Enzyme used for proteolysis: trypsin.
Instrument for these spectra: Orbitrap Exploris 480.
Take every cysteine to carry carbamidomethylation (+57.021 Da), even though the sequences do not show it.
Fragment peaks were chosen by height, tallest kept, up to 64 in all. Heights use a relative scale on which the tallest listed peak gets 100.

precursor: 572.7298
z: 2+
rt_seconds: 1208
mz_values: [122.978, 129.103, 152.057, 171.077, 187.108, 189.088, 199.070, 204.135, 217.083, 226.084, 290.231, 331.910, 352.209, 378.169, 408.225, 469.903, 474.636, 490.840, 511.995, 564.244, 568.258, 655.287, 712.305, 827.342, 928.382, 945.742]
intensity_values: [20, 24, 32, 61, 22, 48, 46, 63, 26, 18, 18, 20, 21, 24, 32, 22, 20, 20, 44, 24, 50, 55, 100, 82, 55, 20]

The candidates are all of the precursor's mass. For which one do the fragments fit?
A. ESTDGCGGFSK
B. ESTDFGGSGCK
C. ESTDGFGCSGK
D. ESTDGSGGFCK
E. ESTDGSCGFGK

ESTDGSCGFGK (E). A count of matched b and y ions gives 5 for A, 4 for B, 6 for C, 6 for D and 8 for E.

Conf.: 99%
Annotated peaks:
129.10	y(1)-H2O
187.11	y(2)-NH3
189.09	a(2)
199.07	b(2)-H2O
204.14	y(2)
217.08	b(2)
408.23	y(4)
568.26	y(5)
655.29	y(6)
712.31	y(7)
827.34	y(8)
928.38	y(9)